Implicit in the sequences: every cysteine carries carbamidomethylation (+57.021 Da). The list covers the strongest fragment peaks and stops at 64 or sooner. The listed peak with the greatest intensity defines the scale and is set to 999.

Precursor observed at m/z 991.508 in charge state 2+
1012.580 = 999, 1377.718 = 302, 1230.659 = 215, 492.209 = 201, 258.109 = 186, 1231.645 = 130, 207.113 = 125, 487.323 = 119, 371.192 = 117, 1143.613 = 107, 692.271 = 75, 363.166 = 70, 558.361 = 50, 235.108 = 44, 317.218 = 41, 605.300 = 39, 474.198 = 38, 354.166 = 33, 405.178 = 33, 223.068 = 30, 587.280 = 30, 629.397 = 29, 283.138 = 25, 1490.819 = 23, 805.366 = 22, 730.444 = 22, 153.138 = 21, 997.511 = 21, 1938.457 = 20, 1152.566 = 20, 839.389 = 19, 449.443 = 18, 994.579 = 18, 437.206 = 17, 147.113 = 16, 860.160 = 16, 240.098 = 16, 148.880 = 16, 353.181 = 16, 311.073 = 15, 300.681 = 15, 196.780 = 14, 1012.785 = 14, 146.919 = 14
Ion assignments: {"147.113": "y1 +K", "317.218": "y3 +GL", "487.323": "y5 +GL", "558.361": "y6 +A", "629.397": "y7 +A", "730.444": "y8 +T", "1012.580": "y11 +PAN", "1143.613": "y12 +M", "1230.659": "y13 +S", "1377.718": "y14 +F", "1490.819": "y15 +L", "235.108": "b2 +SF", "363.166": "b3 +Q", "492.209": "b4 +E", "605.300": "b5 +L", "839.389": "b7 +FS", "994.579": "y11-H2O", "474.198": "b4-H2O", "587.280": "b5-H2O", "207.113": "a2", "240.098": "internal-QE-H2O", "258.109": "internal-QE", "283.138": "internal-PAN", "353.181": "internal-QEL-H2O", "371.192": "internal-QEL", "405.178": "internal-FQE"}
Assignment: SFQELFSMPANTAAGLGLK
Assignment confidence: 99%
Close rivals: n/a
Chemical formula: C89H140N22O27S
Intensity explained: 85%
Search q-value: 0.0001
From protein: Putative CPISPR-associated protein (NVIE_017360, A0A060HKK0)
Position in protein: 53-71

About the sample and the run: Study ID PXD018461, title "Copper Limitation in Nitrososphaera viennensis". This one is from Nitrososphaera viennensis EN76. Recorded for this sample: strain: EN76; material: cells; treatment: copper limitation (TETA chelator); time: 13 days; extract: TRIzol protein extract. The peptides result from digestion with trypsin. The mass spectrometer was Q Exactive Plus. These are deconvoluted peaks, so an ion of higher charge, the precursor included, can appear at its 1+ m/z.